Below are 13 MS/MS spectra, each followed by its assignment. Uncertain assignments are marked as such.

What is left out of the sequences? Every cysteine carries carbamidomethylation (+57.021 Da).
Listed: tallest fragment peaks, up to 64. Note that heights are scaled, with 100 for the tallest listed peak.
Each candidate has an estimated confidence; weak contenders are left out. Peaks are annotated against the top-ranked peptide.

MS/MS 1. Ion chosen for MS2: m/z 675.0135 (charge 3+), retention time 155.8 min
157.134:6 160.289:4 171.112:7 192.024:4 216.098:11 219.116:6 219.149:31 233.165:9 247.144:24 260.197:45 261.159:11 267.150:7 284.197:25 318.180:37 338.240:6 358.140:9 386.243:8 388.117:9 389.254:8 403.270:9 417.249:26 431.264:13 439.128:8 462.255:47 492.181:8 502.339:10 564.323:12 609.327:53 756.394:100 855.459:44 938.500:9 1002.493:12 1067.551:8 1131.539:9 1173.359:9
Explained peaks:
ion	m/z
y(2)	260.197
y(4)	462.255
y(5)	609.327
y(6)	756.394
y(7)	855.459
y(8)	1002.493
y(9)	1131.539
b(2)	171.112
b(3)	284.197
b(4)	431.264
y(8)-CH4SO	938.500
a(4)	403.270
int(SQ)	216.098
int(FV-CO)	219.149
int(LF-CO)	233.165
int(FV)	247.144
int(LF)	261.159
int(GLF)	318.180
int(GLFV)	417.249
Call: LGLFVFSQEM[Oxidation]VFFSDLK - 99%
Bonds covered: 10 of 16 | Residues whose order the peaks leave open: L1-G2, V5-Q8, S14-D15, L16-K17

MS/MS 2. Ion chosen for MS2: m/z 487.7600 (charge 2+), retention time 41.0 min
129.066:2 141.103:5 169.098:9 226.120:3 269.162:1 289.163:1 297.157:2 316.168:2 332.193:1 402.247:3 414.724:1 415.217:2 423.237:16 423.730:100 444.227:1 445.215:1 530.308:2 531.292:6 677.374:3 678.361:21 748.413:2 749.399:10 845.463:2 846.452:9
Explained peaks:
ion	m/z
y(2)	289.163
y(3)	402.247
y(4)	531.292
y(5)	678.361
y(6)	749.399
y(7)	846.452
y(7)^2	423.730
b(2)	129.066
b(3)	226.120
b(4)	297.157
b(5)	444.227
y(7)-NH3^2	415.217
a(4)	269.162
int(AP-CO)	141.103
int(AP)	169.098
int(PAF)	316.168
Call: GAPAFQ[Deamidated]LNR - 99%
Bonds covered: 6 of 8 | Residues whose order the peaks leave open: G1-A2, N8-R9

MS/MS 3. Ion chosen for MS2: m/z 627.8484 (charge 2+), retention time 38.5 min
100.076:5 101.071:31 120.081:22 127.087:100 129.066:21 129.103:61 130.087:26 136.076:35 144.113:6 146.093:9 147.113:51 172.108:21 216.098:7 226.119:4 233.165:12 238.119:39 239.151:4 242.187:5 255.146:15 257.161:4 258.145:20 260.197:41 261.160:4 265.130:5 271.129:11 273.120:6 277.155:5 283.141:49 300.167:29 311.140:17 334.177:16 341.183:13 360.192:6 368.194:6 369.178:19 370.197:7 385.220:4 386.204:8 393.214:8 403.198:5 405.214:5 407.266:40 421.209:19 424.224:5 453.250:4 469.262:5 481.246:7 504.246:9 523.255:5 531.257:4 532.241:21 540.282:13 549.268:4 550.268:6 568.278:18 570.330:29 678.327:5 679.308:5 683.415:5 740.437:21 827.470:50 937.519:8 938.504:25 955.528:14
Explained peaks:
ion	m/z
y(1)	147.113
y(2)	260.197
y(3)	407.266
y(4)	570.330
y(5)	683.415
y(6)	740.437
y(7)	827.470
y(8)	955.528
b(3)	300.167
y(1)-H2O	129.103
y(1)-NH3	130.087
y(2)-H2O	242.187
y(8)-H2O	937.519
y(8)-NH3	938.504
y(8)-H2O^2	469.262
b(3)-NH3	283.141
b(7)-H2O^2	334.177
int(QS)	216.098
int(FI-CO)	233.165
int(KQ)	257.161
int(SGL)	258.145
int(FI)	261.160
int(QSG)	273.120
int(LY)	277.155
int(YF)	311.140
int(QSGL)	386.204
int(SGLY)	421.209
int(LYF)	424.224
int(GLYF)	481.246
imm Q	101.071
imm F	120.081
imm Y	136.076
Call: [Carbamyl]-GAKQSGLYFIK - 95%
Bonds covered: 8 of 10 | Residues whose order the peaks leave open: G1-K3

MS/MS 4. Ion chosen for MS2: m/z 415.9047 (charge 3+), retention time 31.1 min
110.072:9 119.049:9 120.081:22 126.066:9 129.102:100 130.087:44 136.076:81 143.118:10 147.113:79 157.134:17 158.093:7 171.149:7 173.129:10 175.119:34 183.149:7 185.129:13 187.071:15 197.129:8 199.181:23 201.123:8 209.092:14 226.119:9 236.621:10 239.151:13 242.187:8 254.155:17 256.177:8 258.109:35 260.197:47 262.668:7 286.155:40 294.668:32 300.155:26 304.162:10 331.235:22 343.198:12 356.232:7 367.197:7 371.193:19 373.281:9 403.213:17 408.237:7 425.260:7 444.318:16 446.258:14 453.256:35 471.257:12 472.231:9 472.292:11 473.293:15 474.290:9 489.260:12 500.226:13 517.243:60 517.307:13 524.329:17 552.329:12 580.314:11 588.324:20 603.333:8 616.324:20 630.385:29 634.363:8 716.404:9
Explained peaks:
ion	m/z
y(1)	147.113
y(2)	260.197
y(3)	373.281
y(4)	444.318
y(1)-H2O	129.102
y(1)-NH3	130.087
y(2)-H2O	242.187
int(WVW)	472.231
Call: [Carbamyl]-MRWVWALLK - 90%
Bonds covered: 4 of 8 | Residues whose order the peaks leave open: M1-W5
Probably mixed in: VRM[Oxidation]NVLADALK (3+, m/z 415.90): b(2) 256.177, y(3) 331.235, b(3) 403.213, y(4) 446.258, b(5) 616.324, y(6) 630.385

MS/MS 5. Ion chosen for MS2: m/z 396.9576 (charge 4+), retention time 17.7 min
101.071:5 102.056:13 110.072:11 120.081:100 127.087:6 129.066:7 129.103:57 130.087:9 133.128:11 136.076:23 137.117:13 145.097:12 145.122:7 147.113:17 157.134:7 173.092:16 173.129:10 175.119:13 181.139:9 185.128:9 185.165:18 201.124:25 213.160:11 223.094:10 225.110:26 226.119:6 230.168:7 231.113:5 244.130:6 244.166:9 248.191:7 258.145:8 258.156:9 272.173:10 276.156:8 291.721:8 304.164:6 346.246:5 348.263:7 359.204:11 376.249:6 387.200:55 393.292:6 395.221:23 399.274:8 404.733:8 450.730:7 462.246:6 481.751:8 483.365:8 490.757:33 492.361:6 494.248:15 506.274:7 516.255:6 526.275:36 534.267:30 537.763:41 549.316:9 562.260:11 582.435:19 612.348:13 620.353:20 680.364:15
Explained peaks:
ion	m/z
y(1)	147.113
y(2)	276.156
y(5)	680.364
y(6)^2	404.733
y(7)^2	462.246
y(8)^2	490.757
y(9)^2	526.275
b(2)	258.156
b(3)	387.200
b(4)	534.267
y(1)-H2O	129.103
y(1)-NH3	130.087
y(2)-H2O	258.145
y(8)-H2O^2	481.751
b(4)-H2O	516.255
a(3)	359.204
a(4)	506.274
imm E	102.056
imm F	120.081
Call: RTEFAGDKFKEEK - 99%
Bonds covered: 9 of 12 | Residues whose order the peaks leave open: R1-T2, F9-E11

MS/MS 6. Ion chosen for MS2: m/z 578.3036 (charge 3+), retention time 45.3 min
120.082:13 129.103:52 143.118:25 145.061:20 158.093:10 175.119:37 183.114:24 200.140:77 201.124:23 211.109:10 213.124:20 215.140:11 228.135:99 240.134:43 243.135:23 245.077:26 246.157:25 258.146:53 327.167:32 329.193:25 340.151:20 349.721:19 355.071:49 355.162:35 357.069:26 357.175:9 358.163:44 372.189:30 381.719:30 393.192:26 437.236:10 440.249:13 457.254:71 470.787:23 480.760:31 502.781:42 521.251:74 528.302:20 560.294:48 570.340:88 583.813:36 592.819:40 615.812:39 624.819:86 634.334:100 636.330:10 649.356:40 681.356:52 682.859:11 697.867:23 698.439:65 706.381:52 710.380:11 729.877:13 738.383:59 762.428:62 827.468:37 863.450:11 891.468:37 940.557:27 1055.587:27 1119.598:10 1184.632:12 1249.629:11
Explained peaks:
ion	m/z
y(1)	175.119
y(2)	246.157
y(3)	393.192
y(4)	521.251
y(5)	634.334
y(6)	762.428
y(6)^2	381.719
y(7)	891.468
y(8)^2	502.781
y(9)	1119.598
y(9)^2	560.294
y(10)^2	624.819
y(11)^2	681.356
y(12)^2	738.383
b(2)	145.061
b(3)	258.146
b(4)	372.189
y(1)-NH3	158.093
y(3)-CH4SO	329.193
y(4)-CH4SO	457.254
y(5)-CH4SO	570.340
y(6)-CH4SO^2	349.721
y(7)-H2O^2	437.236
y(8)-CH4SO	940.557
y(8)-CH4SO^2	470.787
y(9)-CH4SO	1055.587
y(10)-CH4SO	1184.632
y(10)-CH4SO^2	592.819
y(10)-H2O^2	615.812
y(11)-CH4SO^2	649.356
y(12)-CH4SO^2	706.381
y(12)-NH3^2	729.877
b(3)-H2O	240.134
b(4)-NH3	355.162
int(LN-CO)	200.140
int(IE-CO)	215.140
int(LN)	228.135
int(IE)	243.135
int(ED)	245.077
int(IED-H2O)	340.151
int(NIE)	357.175
int(IED)	358.163
Call: SGLNIEDLEKLQM[Oxidation]AR - 99%
Bonds covered: 13 of 14 | Residues whose order the peaks leave open: S1-G2

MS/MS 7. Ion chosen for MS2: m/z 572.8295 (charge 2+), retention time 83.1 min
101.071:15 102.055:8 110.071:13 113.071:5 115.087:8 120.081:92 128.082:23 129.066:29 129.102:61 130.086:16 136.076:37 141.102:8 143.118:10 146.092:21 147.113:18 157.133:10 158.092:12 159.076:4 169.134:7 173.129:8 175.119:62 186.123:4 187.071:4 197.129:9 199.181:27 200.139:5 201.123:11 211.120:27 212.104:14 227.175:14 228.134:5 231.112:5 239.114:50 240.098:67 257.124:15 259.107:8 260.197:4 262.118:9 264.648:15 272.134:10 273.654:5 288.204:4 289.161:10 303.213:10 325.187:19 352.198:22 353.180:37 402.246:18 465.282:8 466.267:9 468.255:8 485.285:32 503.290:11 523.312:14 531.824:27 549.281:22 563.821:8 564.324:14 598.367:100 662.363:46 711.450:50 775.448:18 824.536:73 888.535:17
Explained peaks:
ion	m/z
y(1)	175.119
y(2)	289.161
y(3)	402.246
y(4)	549.281
y(5)	662.363
y(6)	775.448
y(7)	888.535
b(2)	257.124
y(1)-NH3	158.092
y(2)-NH3	272.134
y(4)-CH4SO	485.285
y(5)-CH4SO	598.367
y(6)-CH4SO	711.450
y(7)-CH4SO	824.536
b(2)-H2O	239.114
b(2)-NH3	240.098
b(3)-H2O	352.198
b(3)-NH3	353.180
b(4)-H2O	465.282
b(4)-NH3	466.267
a(1)	101.071
parent-H2O^2	563.821
Call: QQLILM[Oxidation]LNR - 99%
Bonds covered: 7 of 8 | Residues whose order the peaks leave open: none

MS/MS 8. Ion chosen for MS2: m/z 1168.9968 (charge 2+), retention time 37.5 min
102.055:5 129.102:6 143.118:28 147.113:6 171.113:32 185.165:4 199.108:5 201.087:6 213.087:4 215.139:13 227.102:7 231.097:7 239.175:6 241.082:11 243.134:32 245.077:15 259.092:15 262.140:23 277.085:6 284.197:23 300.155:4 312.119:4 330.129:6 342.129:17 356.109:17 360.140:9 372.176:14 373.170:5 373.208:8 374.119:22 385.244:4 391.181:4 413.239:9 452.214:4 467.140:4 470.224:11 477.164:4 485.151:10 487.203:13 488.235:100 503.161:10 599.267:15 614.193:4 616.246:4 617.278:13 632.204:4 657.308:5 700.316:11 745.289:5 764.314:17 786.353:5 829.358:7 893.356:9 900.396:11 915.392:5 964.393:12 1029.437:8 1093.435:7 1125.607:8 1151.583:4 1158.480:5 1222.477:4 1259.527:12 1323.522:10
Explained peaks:
ion	m/z
y(1)	147.113
y(2)	262.140
y(3)	391.181
y(4)	488.235
y(5)	617.278
y(6)	764.314
y(7)	893.356
y(8)	964.393
y(9)	1093.435
y(10)	1222.477
y(11)	1323.522
b(2)	171.113
b(3)	284.197
b(4)	413.239
b(6)	657.308
b(7)	786.353
b(8)	915.392
y(1)-H2O	129.102
y(3)-H2O	373.170
y(4)-H2O	470.224
y(5)-H2O	599.267
y(6)-CH4SO	700.316
y(7)-CH4SO	829.358
y(8)-CH4SO	900.396
y(9)-CH4SO	1029.437
y(10)-CH4SO	1158.480
y(11)-CH4SO	1259.527
a(2)	143.118
a(4)	385.244
int(EP-CO)	199.108
int(EA)	201.087
int(TE-H2O)	213.087
int(LE-CO)	215.139
int(EP)	227.102
int(TE)	231.097
int(EE-H2O)	241.082
int(LE)	243.134
int(ED)	245.077
int(EE)	259.092
int(EM[Oxidation])	277.085
int(EEA-H2O)	312.119
int(EEA)	330.129
int(PED)	342.129
int(EED-H2O)	356.109
int(TEE)	360.140
int(LEE)	372.176
int(EED)	374.119
int(EAEM[Oxidation])	477.164
int(LEED)	487.203
int(EEDE)	503.161
imm E	102.055
Call: AVLEEDEEVTEEAEM[Oxidation]EPEDK - 99%
Bonds covered: 17 of 19 | Residues whose order the peaks leave open: A1-V2, E5-D6

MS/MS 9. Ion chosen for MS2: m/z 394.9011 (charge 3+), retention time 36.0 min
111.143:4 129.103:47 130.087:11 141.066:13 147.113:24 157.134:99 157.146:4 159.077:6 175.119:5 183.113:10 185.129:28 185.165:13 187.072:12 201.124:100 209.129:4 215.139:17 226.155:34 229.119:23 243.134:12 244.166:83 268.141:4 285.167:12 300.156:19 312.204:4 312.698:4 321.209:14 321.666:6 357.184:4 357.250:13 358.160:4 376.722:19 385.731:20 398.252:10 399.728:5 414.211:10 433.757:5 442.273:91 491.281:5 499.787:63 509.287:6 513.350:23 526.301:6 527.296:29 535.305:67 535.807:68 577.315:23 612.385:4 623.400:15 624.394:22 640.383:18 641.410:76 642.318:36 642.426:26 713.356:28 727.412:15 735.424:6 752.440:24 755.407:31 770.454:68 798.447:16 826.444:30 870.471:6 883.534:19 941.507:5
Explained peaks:
ion	m/z
y(1)	147.113
y(2)	244.166
y(3)	357.250
y(4)	513.350
y(5)	641.410
y(5)^2	321.209
y(6)	770.454
y(6)^2	385.731
y(7)	883.534
y(7)^2	442.273
y(8)^2	499.787
y(9)^2	535.305
b(2)	185.129
b(3)	300.156
b(7)	826.444
y(1)-H2O	129.103
y(1)-NH3	130.087
y(2)-H2O	226.155
y(5)-NH3^2	312.698
y(6)-H2O	752.440
y(6)-H2O^2	376.722
y(7)-NH3^2	433.757
y(9)-H2O^2	526.301
a(2)	157.134
a(7)	798.447
int(AD-CO)	159.077
int(AD)	187.072
int(DL-CO)	201.124
int(LE-CO)	215.139
int(DL)	229.119
int(LE)	243.134
int(QR)	285.167
int(DLE)	358.160
int(QRL)	398.252
int(EQR)	414.211
int(LEQR)	527.296
y(9)^2 isotope	535.807
Call: LADLEQRLPK - 99%
Bonds covered: 9 of 9 | Residues whose order the peaks leave open: none

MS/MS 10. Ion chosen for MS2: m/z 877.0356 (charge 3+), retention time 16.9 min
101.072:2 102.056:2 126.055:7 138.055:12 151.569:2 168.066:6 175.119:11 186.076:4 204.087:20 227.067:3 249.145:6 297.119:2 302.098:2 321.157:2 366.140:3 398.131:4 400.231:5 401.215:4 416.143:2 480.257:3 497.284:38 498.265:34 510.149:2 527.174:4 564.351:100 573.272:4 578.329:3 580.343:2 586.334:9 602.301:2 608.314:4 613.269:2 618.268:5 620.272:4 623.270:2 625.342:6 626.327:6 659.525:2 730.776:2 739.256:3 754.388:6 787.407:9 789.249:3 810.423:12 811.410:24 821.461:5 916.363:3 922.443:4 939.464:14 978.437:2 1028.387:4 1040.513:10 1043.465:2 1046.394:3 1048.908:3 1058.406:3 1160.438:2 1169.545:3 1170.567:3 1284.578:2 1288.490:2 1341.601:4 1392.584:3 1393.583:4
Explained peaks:
ion	m/z
y(1)	175.119
y(3)	400.231
y(4)	497.284
y(4)^2	249.145
y(5)	625.342
y(6)	754.388
y(7)	811.410
y(8)	939.464
y(9)	1040.513
y(10)	1169.545
y(11)	1284.578
y(12)	1341.601
y(17)^2	978.437
b(3)	302.098
b(4)	416.143
b(7)	789.249
b(9)	1046.394
b(10)	1160.438
b(11)	1288.490
b(13)^2	730.776
y(4)-NH3	480.257
y(5)-NH3	608.314
y(8)-NH3	922.443
b(2)-H2O	227.067
b(4)-H2O	398.131
b(5)-H2O	527.174
b(9)-H2O	1028.387
b(19)-NH3^2	1058.406
a(1)	102.056
imm Q	101.072
Call: EDGNEEDKENQGDETQGQ[Deamidated]QPPQR - 50%; alternatively EDGNEEDKENQGDETQGQQ[Deamidated]PPQR - 45%
Too few site-determining ions to place the modification firmly.

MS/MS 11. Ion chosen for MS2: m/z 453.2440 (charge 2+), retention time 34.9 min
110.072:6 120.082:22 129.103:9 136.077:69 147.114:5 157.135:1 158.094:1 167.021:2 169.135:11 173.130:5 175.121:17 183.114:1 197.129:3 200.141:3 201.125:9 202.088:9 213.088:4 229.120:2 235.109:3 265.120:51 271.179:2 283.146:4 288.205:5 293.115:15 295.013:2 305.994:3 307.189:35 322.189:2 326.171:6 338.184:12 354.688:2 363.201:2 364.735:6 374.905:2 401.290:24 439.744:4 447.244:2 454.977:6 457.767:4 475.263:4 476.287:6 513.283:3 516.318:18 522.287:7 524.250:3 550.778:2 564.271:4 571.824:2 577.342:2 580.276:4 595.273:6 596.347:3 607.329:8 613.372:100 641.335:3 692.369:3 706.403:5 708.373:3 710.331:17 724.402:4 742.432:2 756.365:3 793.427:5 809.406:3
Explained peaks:
ion	m/z
y(1)	175.121
y(2)	288.205
y(3)	401.290
y(4)	516.318
y(5)	613.372
y(5)^2	307.189
b(2)	293.115
y(1)-NH3	158.094
y(2)-NH3	271.179
y(5)-NH3	596.347
y(6)-H2O	724.402
y(6)-NH3^2	363.201
a(2)	265.120
int(DL-CO)	201.125
int(PD)	213.088
int(DL)	229.120
int(PDL)	326.171
imm Y	136.077
Call: YEPDLLR - 99%
Bonds covered: 5 of 6 | Residues whose order the peaks leave open: Y1-E2

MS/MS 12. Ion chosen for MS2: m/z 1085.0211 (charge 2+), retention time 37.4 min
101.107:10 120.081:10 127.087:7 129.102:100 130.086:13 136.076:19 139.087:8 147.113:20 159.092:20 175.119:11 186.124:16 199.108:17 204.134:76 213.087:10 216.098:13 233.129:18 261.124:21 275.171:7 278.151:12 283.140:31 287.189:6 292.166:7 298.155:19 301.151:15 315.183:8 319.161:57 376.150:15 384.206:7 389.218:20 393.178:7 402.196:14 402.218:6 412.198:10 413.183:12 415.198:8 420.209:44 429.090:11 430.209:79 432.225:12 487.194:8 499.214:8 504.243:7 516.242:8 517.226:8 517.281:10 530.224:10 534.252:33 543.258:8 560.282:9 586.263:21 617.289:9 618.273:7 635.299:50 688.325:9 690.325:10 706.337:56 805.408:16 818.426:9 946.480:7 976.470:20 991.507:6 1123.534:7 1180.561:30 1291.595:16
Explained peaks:
ion	m/z
y(1)	147.113
y(2)	204.134
y(3)	319.161
y(4)	420.209
y(5)	534.252
y(6)	635.299
y(7)	706.337
y(8)	805.408
y(10)	976.470
y(11)	1123.534
y(12)	1180.561
b(2)	315.183
b(3)	430.209
b(5)	690.325
y(1)-H2O	129.102
y(1)-NH3	130.086
y(2)-H2O	186.124
y(3)-H2O	301.151
y(4)-H2O	402.196
y(5)-H2O	516.242
y(5)-NH3	517.226
y(6)-H2O	617.289
y(6)-NH3	618.273
y(7)-H2O	688.325
y(13)-NH3	1291.595
b(2)-NH3	298.155
b(3)-H2O	412.198
b(3)-NH3	413.183
a(1)	101.107
a(2)	287.189
a(3)	402.218
int(DP)	213.087
int(TN)	216.098
int(PY-CO)	233.129
int(PY)	261.124
int(DPY)	376.150
int(PYK[Carbamyl])	432.225
int(PYK[Carbamyl]Q)	560.282
imm F	120.081
imm Y	136.076
imm W	159.092
Call: KWDPYK[Carbamyl]QGFGNVATNTDGK - 99%
Bonds covered: 14 of 18 | Residues whose order the peaks leave open: K1-W2, P4-Y5, K6-Q7, G10-N11

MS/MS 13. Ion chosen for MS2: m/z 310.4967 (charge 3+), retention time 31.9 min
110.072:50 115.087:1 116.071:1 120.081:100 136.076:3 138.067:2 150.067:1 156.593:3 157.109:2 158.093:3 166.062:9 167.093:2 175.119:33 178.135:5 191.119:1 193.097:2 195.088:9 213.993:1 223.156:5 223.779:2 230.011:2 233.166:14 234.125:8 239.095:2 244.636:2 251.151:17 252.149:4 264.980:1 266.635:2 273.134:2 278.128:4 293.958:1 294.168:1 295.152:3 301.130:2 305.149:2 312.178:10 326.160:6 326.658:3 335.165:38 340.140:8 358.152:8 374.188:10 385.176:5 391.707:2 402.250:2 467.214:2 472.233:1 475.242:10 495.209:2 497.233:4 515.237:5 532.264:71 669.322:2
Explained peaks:
ion	m/z
y(1)	175.119
y(2)	312.178
y(2)^2	156.593
y(3)	475.242
y(4)	532.264
y(4)^2	266.635
y(5)	669.322
y(5)^2	335.165
y(5)^3	223.779
y(6)^2	391.707
y(1)-H2O	157.109
y(1)-NH3	158.093
y(2)-H2O	294.168
y(2)-NH3	295.152
y(4)-NH3	515.237
a(2)	233.166
int(HG-CO)	167.093
int(HG)	195.088
int(LH-CO)	223.156
int(LH)	251.151
int(YH-CO)	273.134
int(YH)	301.130
int(HGY)	358.152
int(HGYH)	495.209
imm H	110.072
imm F	120.081
imm Y	136.076
Call: FLHGYHR - 99%
Bonds covered: 6 of 6 | Residues whose order the peaks leave open: none

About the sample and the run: The sample under study is from Homo sapiens. Enzymatic digestion was performed using trypsin. Fragmentation | HCD.